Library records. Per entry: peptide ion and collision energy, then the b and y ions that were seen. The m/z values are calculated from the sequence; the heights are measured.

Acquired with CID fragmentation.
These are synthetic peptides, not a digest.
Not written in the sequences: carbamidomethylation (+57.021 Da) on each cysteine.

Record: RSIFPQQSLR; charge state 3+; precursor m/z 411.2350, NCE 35
175.119 2 <y(1)>
252.650 6 <b(4)^2>
288.203 4 <y(2)>
301.176 7 <b(5)^2>
357.224 15 <b(3)>
365.206 100 <b(6)^2>
375.235 24 <y(3)>
429.235 19 <b(7)^2>
438.240 3 <y(7)^2>
472.751 6 <b(8)^2>
494.782 3 <y(8)^2>
503.294 42 <y(4)>
504.293 78 <b(4)>
529.293 2 <b(9)^2>
631.352 4 <y(5)>
728.405 5 <y(6)>
729.404 5 <b(6)>

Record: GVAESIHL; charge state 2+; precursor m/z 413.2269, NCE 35
157.097 27 <b(2)>
228.134 9 <b(3)>
269.161 5 <y(2)>
299.663 5 <y(5)^2>
335.182 20 <y(6)^2>
347.680 2 <b(7)^2>
357.177 9 <b(4)>
382.245 6 <y(3)>
444.209 3 <b(5)>
469.277 16 <y(4)>
557.293 3 <b(6)>
598.320 19 <y(5)>
669.357 100 <y(6)>
694.352 4 <b(7)>

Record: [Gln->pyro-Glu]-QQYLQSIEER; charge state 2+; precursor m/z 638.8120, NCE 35
240.098 5 <b(2)>
304.162 35 <y(2)>
317.164 1 <y(5)^2>
381.193 1 <y(6)^2>
403.161 93 <b(3)>
433.204 98 <y(3)>
437.735 3 <y(7)^2>
516.245 100 <b(4)>
519.267 19 <y(8)^2>
546.288 22 <y(4)>
583.296 5 <y(9)^2>
633.320 95 <y(5)>
644.304 14 <b(5)>
731.336 21 <b(6)>
761.379 89 <y(6)>
844.420 22 <b(7)>
874.463 20 <y(7)>
973.463 17 <b(8)>
1037.526 5 <y(8)>
1102.505 7 <b(9)>

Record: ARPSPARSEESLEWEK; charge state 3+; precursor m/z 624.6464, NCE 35
228.146 4 <b(2)>
276.155 2 <y(2)>
352.684 1 <y(5)^2>
368.714 3 <b(7)^2>
412.230 2 <b(4)>
462.235 16 <y(3)>
476.752 8 <b(9)^2>
525.243 3 <y(8)^2>
541.273 10 <b(10)^2>
568.759 1 <y(9)^2>
580.320 3 <b(6)>
584.789 4 <b(11)^2>
591.277 2 <y(4)>
641.331 10 <b(12)^2>
704.361 1 <y(5)>
705.852 98 <b(13)^2>
730.854 4 <y(12)^2>
791.393 6 <y(6)>
798.892 49 <b(14)^2>
823.453 49 <b(8)>
863.413 100 <b(15)^2>
920.436 4 <y(7)>
1136.511 2 <y(9)>

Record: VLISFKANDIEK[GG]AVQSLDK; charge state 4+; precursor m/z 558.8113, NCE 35
213.160 4 <b(2)>
462.256 1 <y(4)>
590.314 1 <y(5)>
607.323 2 <y(15)^3>
622.846 1 <y(10)^2>
636.334 21 <y(16)^3>
674.029 100 <y(17)^3>
711.723 8 <y(18)^3>

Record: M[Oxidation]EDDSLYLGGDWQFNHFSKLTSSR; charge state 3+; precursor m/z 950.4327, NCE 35
277.085 2 <b(2)>
346.208 2 <y(6)^2>
389.725 2 <y(7)^2>
392.112 3 <b(3)>
450.231 3 <y(4)>
463.259 2 <y(8)^2>
507.139 15 <b(4)>
563.315 9 <y(5)>
588.810 3 <y(10)^2>
594.171 10 <b(5)>
662.344 5 <y(11)^2>
691.410 8 <y(6)>
707.255 13 <b(6)>
726.373 10 <y(12)^2>
778.442 13 <y(7)>
819.413 40 <y(13)^2>
870.319 16 <b(7)>
876.926 22 <y(14)^2>
905.437 41 <y(15)^2>
925.510 17 <y(8)>
933.948 99 <y(16)^2>
962.894 3 <b(16)^2>
983.403 9 <b(8)>
990.490 68 <y(17)^2>
1036.428 4 <b(17)^2>
1040.424 4 <b(9)>
1062.569 3 <y(9)>
1072.021 100 <y(18)^2>
1079.944 3 <b(18)^2>
1097.446 3 <b(10)>
1128.563 30 <y(19)^2>
1143.992 7 <b(19)^2>
1172.079 41 <y(20)^2>
1176.612 22 <y(10)>
1200.534 5 <b(20)^2>
1212.473 4 <b(11)>
1229.593 24 <y(21)^2>
1251.057 4 <b(21)^2>
1287.106 46 <y(22)^2>
1294.574 5 <b(22)^2>
1323.680 4 <y(11)>
1338.090 2 <b(23)^2>
1351.628 5 <y(23)^2>
1398.552 2 <b(12)>
1673.679 2 <b(14)>

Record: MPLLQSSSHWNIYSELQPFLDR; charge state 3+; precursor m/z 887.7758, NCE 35
290.146 1 <y(2)>
324.179 2 <y(5)^2>
342.185 4 <b(3)>
403.230 2 <y(3)>
455.269 3 <b(4)>
491.245 2 <b(9)^2>
509.272 1 <y(8)^2>
550.298 3 <y(4)>
583.327 5 <b(5)>
584.284 3 <b(10)^2>
634.320 3 <y(10)^2>
641.306 24 <b(11)^2>
647.351 100 <y(5)>
670.359 2 <b(6)>
690.862 2 <y(11)^2>
697.848 35 <b(12)^2>
757.391 7 <b(7)>
775.410 39 <y(6)>
779.380 17 <b(13)^2>
822.896 8 <b(14)^2>
840.923 3 <y(13)^2>
844.423 10 <b(8)>
909.452 2 <y(14)^2>
943.959 39 <b(16)^2>
952.968 11 <y(15)^2>
981.482 5 <b(9)>
996.484 3 <y(16)^2>
1007.988 85 <b(17)^2>
1017.536 12 <y(8)>
1040.000 12 <y(17)^2>
1056.515 3 <b(18)^2>
1104.029 6 <y(18)^2>
1104.568 36 <y(9)>
1130.049 3 <b(19)^2>
1160.572 12 <y(19)^2>
1167.562 3 <b(10)>
1186.591 7 <b(20)^2>
1217.114 4 <y(20)^2>
1244.104 3 <b(21)^2>
1265.640 8 <y(21)^2>
1267.632 24 <y(10)>
1281.604 3 <b(11)>
1380.716 4 <y(11)>
1394.688 8 <b(12)>
1494.759 2 <y(12)>
1557.752 2 <b(13)>
1886.911 1 <b(16)>

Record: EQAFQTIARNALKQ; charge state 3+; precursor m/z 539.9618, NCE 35
194.631 2 <y(3)^2>
258.108 3 <b(2)>
275.171 6 <y(2)>
329.146 8 <b(3)>
365.222 13 <y(6)^2>
388.255 24 <y(3)>
400.741 28 <y(7)^2>
457.283 15 <y(8)^2>
459.293 12 <y(4)>
476.214 3 <b(4)>
507.806 65 <y(9)^2>
523.275 11 <b(9)^2>
571.836 100 <y(10)^2>
573.336 10 <y(5)>
580.296 2 <b(10)^2>
604.273 2 <b(5)>
615.815 5 <b(11)^2>
645.370 71 <y(11)^2>
672.357 16 <b(12)^2>
680.888 73 <y(12)^2>
705.320 2 <b(6)>
736.404 53 <b(13)^2>
744.918 4 <y(13)^2>
800.474 3 <y(7)>

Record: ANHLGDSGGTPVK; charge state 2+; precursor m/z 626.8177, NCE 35
246.181 2 <y(2)>
323.146 28 <b(3)>
343.234 12 <y(3)>
409.206 2 <y(9)^2>
436.230 27 <b(4)>
444.282 2 <y(4)>
493.252 4 <b(5)>
501.303 1 <y(5)>
534.278 100 <y(11)^2>
558.325 4 <y(6)>
591.299 8 <y(12)^2>
608.279 18 <b(6)>
645.357 24 <y(7)>
695.311 2 <b(7)>
760.384 7 <y(8)>
809.354 2 <b(9)>
817.405 96 <y(9)>
910.401 8 <b(10)>
930.489 40 <y(10)>
1067.548 5 <y(11)>
1106.522 6 <b(12)>

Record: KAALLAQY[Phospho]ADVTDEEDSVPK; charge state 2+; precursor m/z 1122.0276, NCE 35
343.234 3 <y(3)>
384.261 9 <b(4)>
430.266 13 <y(4)>
497.345 15 <b(5)>
545.293 9 <y(5)>
559.764 3 <y(10)^2>
568.382 24 <b(6)>
612.805 6 <b(11)^2>
663.329 4 <b(12)^2>
674.336 10 <y(6)>
696.440 18 <b(7)>
720.842 7 <b(13)^2>
774.311 10 <y(13)^2>
785.363 17 <b(14)^2>
803.378 38 <y(7)>
838.340 10 <y(14)^2>
849.885 6 <b(15)^2>
873.859 14 <y(15)^2>
907.398 2 <b(16)^2>
918.405 29 <y(8)>
930.401 15 <y(16)^2>
939.470 30 <b(8)>
950.914 9 <b(17)^2>
986.943 10 <y(17)^2>
1010.507 28 <b(9)>
1019.453 100 <y(9)>
1022.462 15 <y(18)^2>
1048.975 25 <b(19)^2>
1057.980 35 <y(19)^2>
1125.534 6 <b(10)>
1224.602 88 <b(11)>
1233.548 26 <y(11)>
1304.585 64 <y(12)>
1325.650 19 <b(12)>
1440.677 46 <b(13)>
1547.615 38 <y(13)>
1569.720 15 <b(14)>
1675.673 2 <y(14)>
1698.762 9 <b(15)>
1746.711 48 <y(15)>
1813.789 27 <b(16)>
1859.795 13 <y(16)>
1900.821 5 <b(17)>
1972.879 7 <y(17)>